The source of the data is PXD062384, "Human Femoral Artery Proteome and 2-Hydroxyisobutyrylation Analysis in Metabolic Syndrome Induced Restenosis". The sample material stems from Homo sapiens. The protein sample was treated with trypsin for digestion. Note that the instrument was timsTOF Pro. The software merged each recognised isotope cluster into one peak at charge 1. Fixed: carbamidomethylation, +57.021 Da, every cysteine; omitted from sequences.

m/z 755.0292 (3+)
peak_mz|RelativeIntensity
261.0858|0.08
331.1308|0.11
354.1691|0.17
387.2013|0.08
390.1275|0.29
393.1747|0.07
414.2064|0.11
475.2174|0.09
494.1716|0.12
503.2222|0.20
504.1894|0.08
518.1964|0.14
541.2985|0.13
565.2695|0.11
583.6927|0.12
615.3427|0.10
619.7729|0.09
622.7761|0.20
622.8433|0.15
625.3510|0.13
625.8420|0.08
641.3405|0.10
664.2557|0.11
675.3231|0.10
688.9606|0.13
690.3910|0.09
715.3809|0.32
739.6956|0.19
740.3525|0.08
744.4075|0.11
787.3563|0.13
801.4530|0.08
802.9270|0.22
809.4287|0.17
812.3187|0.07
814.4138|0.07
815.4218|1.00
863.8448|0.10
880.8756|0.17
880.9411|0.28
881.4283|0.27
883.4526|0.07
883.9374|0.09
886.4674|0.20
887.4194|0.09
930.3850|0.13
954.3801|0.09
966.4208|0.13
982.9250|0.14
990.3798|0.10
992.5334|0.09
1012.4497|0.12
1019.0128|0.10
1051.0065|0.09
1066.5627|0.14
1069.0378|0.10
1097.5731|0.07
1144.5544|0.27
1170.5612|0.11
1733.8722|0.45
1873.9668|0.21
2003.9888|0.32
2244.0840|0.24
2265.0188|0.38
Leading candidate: MEEICGGDKPFLAPNDLQTK
Confidence in the match: 0.90
Error: -0.1 ppm | Intensity explained: 22% | Backbone bonds with an ion: 5 of 19 | Neutral mass: 2262.066 Da | Residues whose order the peaks leave open: M1-E2, C5-L12, P14-K20
Peak annotations:
261.0858 → b2
390.1275 → b3
503.2222 → b4
815.4218 → y7
880.9411 → y16++
886.4674 → y8
1873.9668 → y17